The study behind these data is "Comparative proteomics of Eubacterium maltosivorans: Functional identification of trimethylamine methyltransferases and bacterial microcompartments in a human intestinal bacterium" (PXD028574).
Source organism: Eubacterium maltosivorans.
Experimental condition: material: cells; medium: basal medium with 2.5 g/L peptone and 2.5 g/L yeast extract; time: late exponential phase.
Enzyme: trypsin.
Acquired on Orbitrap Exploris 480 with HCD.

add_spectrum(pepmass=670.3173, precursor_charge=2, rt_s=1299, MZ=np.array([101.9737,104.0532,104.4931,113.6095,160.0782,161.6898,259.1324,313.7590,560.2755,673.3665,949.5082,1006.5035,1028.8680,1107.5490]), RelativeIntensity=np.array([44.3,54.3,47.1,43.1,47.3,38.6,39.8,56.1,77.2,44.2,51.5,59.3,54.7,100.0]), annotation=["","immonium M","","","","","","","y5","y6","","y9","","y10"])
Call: MTTGEFLQAGER
Estimated probability: 0.90
Precursor mass error: -2.8 ppm; Share of listed intensity explained: 44%; Cleavages seen: 4 of 11; Taxon: Eubacterium maltosivorans; Neutral mass: 1338.620 Da; Order taken from the database: M1-T2, G4-F6, Q8-R12